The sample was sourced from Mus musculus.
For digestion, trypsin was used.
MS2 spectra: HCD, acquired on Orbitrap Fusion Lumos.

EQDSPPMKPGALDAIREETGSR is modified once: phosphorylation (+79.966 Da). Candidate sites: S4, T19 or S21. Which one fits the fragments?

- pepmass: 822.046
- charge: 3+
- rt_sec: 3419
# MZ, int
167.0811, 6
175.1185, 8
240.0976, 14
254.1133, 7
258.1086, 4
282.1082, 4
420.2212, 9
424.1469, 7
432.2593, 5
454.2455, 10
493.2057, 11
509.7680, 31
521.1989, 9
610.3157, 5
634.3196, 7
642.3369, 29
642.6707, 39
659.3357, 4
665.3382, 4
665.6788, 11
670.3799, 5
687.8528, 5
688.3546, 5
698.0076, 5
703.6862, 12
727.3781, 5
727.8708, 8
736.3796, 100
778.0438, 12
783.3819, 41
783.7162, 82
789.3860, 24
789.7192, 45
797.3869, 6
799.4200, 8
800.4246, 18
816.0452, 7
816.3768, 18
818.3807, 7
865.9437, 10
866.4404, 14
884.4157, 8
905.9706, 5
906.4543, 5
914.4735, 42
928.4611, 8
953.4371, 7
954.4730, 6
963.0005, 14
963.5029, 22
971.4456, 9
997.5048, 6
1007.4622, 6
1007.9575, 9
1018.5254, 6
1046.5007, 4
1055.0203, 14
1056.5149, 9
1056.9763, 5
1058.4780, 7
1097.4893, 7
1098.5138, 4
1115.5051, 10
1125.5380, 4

Assigned site S4: EQDS[Phospho]PPMKPGALDAIREETGSR. Ion(s) y9^2 at 509.7680, y14^2 at 736.3796 and y17^2 at 914.4735: match for S4, no match for T19. It is S4, and not S21, that fits y9^2 at 509.7680, y14^2 at 736.3796 and y17^2 at 914.4735.

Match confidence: near certain, 99%
Assigned peaks: 175.1185 [y1]; 420.2212 [y4]; 1018.5254 [y9]; 509.7680 [y9^2]; 659.3357 [y12^2]; 687.8528 [y13^2]; 736.3796 [y14^2]; 800.4246 [y15^2]; 865.9437 [y16^2]; 914.4735 [y17^2]; 963.0005 [y18^2]; 1046.5007 [y19^2]; 258.1086 [b2]; 727.3781 [y14-18^2]; 727.8708 [y14-17^2]; 997.5048 [y19-98^2]; 1055.0203 [y20-98^2]; 240.0976 [b2-18]; 789.3860 [precursor-98^3]; 816.0452 [precursor-18^3]; 816.3768 [precursor-17^3]; 454.2455 [int. PPMK]; 688.3546 [y13^2+i]; 789.7192 [precursor-98^3+i]; 866.4404 [y16^2+i]; 963.5029 [y18^2+i]